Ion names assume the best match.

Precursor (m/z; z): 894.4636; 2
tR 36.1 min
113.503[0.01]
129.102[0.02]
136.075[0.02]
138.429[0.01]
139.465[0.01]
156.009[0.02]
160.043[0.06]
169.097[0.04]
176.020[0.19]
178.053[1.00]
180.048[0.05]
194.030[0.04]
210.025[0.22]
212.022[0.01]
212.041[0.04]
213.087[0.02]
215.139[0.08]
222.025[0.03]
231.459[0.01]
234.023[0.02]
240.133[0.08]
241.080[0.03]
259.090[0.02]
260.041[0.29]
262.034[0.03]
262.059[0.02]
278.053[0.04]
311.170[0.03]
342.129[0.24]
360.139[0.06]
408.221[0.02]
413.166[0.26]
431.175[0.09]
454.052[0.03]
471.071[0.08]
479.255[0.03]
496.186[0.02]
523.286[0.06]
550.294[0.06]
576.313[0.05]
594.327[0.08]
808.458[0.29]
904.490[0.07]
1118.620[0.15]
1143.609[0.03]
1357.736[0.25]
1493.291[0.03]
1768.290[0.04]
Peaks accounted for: 215.14 -> y2+ +PV; 808.46 -> y8+; 1118.62 -> y12+; 1357.74 -> y15+ +PAA; 259.09 -> b2+ +[+42.0106]-SE; 360.14 -> b3+ +T; 431.18 -> b4+ +A; 241.08 -> b2-H2O+; 342.13 -> b3-H2O+; 413.17 -> b4-H2O+; 240.13 -> internal APA; 311.17 -> internal APAA; 408.22 -> internal PAAPA; 523.29 -> internal PPAEK
Putative peptide: [+42.0106]-SETAPAAPAAAPPAEKAPV
How sure: probable, 90%
PTMs: acetylation on the N-terminus; Calculated monoisotopic mass: 1786.9101 Da; Explained intensity: 38%; Taxon: Homo sapiens; Order not shown by the fragments: S1-E2, P5-A7, P8-A11, P12-A17, P18-V19

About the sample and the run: The specimen is from Homo sapiens. Undigested sample; no protease applied. Acquired on Q Exactive.